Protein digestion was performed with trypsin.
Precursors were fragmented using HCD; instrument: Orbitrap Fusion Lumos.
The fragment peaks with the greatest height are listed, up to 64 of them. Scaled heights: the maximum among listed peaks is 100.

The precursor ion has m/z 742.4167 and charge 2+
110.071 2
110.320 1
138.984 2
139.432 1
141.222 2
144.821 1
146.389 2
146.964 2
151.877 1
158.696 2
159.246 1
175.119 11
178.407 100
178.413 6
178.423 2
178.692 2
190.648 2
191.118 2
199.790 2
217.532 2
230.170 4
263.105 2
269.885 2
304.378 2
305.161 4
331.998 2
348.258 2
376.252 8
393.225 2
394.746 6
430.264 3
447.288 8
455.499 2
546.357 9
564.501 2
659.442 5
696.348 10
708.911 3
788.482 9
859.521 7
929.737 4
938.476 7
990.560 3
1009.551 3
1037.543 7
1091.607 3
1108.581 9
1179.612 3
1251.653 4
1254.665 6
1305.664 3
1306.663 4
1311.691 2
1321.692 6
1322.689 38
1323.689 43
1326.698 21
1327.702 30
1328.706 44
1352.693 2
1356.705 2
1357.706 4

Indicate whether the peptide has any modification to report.
Yes, the following: a TMTpro tag on the N-terminus.

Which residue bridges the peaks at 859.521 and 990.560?
gap=131.039; residue=methionine (M); residue mass=131.040

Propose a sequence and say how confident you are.
[+304.2071]-AAVLEAMTAFR (confidence 99%)

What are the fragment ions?
175.119 -> y(1), 696.348 -> y(6), 546.357 -> b(3), 788.482 -> b(5), 1108.581 -> y(10), 447.288 -> b(2), 376.252 -> b(1), 938.476 -> y(8), 1037.543 -> y(9), 859.521 -> b(6), 659.442 -> b(4), 305.161 -> y(2)-NH3, 1091.607 -> b(8), 990.560 -> b(7), 393.225 -> y(3), 348.258 -> a(1)

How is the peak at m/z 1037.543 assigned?
Ion: y(9). m/z: 1037.543. Corresponds to the last 9 residues (VLEAMTAFR), charge 1+.

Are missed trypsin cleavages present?
Zero missed sites.

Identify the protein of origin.
Delta-aminolevulinic acid dehydratase (ALAD, P13716), residues 298 to 308.

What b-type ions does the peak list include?
b1, b2, b3, b4, b5, b6, b7 and b8.